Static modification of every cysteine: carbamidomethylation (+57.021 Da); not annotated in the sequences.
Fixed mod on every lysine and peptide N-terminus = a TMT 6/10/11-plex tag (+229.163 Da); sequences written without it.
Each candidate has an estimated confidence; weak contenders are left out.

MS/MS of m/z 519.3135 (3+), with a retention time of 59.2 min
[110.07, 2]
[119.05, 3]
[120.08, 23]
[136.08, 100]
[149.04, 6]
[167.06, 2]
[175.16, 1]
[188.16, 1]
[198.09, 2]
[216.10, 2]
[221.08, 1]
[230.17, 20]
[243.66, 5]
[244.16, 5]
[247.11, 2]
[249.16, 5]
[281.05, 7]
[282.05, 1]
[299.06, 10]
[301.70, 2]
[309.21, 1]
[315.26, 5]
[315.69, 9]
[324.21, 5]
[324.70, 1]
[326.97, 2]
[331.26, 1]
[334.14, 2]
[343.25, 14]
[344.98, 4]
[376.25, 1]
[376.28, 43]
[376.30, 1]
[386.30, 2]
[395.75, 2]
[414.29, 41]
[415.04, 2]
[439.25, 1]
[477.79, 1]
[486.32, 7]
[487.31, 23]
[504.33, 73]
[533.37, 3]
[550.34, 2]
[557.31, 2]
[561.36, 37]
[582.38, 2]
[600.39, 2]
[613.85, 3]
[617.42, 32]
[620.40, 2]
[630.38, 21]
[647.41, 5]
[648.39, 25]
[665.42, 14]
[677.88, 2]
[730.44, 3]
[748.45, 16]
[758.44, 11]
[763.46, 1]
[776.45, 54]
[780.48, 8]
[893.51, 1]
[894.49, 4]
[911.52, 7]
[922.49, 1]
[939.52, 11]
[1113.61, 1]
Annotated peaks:
- 120.08: imm(F)
- 136.08: imm(Y)
- 198.09: int SQ-H2O
- 216.10: int SQ
- 230.17: intact tag
- 244.16: y2-NH3 2+
- 309.21: y3 2+
- 315.26: a1
- 343.25: b1
- 376.28: y1
- 386.30: a2
- 414.29: b2
- 486.32: y2-H2O
- 487.31: y2-NH3
- 504.33: y2
- 533.37: a3
- 561.36: b3
- 600.39: y3-NH3
- 617.42: y3
- 620.40: a4
- 630.38: b4-H2O
- 648.39: b4
- 748.45: a5
- 758.44: b5-H2O
- 763.46: y4-NH3
- 776.45: b5
- 780.48: y4
- 911.52: a6
- 922.49: b6-NH3
- 939.52: b6
Best hit: IAFSQYLQK
Confidence in the match: 99%
Monoisotopic mass: 1554.9176 Da
Intensity explained: 83%
Protein match: Albumin (Alb, P07724)
Protein positions: 49-57
Measured neutral mass: 1554.919 Da

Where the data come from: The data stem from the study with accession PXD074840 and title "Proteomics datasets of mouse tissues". The biological source of the sample is Mus musculus. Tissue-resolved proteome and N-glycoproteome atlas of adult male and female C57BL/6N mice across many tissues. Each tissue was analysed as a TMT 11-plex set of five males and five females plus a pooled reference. Sample conditions: strain: C57BL/6N; sex: male and female mixed in TMT set. Protein digestion was performed with trypsin. MS instrument: Orbitrap Exploris 240 | fragmentation: HCD.